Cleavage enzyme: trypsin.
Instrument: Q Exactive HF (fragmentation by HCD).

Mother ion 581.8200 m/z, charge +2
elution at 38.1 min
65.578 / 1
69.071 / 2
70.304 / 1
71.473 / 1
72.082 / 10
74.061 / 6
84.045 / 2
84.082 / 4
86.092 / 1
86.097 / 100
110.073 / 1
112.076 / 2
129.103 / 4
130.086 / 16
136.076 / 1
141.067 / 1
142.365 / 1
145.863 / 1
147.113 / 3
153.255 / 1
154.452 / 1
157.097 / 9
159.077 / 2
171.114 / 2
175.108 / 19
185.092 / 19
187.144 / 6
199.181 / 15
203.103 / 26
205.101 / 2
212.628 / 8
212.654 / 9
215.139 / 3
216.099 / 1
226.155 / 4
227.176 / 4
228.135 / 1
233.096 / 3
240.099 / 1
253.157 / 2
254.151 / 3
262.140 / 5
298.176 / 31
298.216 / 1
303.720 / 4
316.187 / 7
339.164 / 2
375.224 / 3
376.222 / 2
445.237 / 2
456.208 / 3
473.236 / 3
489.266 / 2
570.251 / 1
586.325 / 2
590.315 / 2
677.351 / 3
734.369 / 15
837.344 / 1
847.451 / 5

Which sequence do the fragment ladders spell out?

Neutral mass 1161.625 Da (precursor m/z 581.8200, 2+).

y series from the C-terminal end, starting value H2O + H+ (19.018):
y1 147.113: +128.095 = K
y2 262.140: +115.027 = D
y3 375.224: +113.084 = L/I
y4 489.266: +114.042 = N
y5 590.315: +101.049 = T
y6 677.351: +87.036 = S
y7 734.369: +57.018 = G
y8 847.451: +113.082 = L/I
The last y ion falls 315.18 short of MH+, which corresponds to residues not identified by this step

Stepping through the b ions from the N-terminus, beginning from a proton (1.007):
b2 203.103: +202.096 = tentatively A + M, or C + V, or T + T, order unknown
b3 316.187: +113.084 = L/I

That gives [202.096 Da]LLGSTNLDK; these steps do not settle the rest. L is written for L/I.

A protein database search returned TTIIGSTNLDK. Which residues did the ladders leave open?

The gap of 202.096 is TT, calculated 202.095.
Its calculated mass is 1161.624 Da, and the precursor gives 1161.625.

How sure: 0.99
Peak annotations: 74.061 a1, 84.082 Imm-K-NH3, 86.097 Imm-L/I, 129.103 y1-H2O, 130.086 y1-NH3, 147.113 y1, 171.114 internal-IG, 175.108 a2, 185.092 b2-H2O, 187.144 internal-TI-CO, 199.181 internal-II-CO, 203.103 b2, 215.139 internal-TI, 216.099 internal-TN, 227.176 internal-II, 228.135 internal-NL, 262.140 y2, 298.176 b3-H2O, 316.187 b3, 375.224 y3, 489.266 y4, 590.315 y5, 677.351 y6, 734.369 y7, 847.451 y8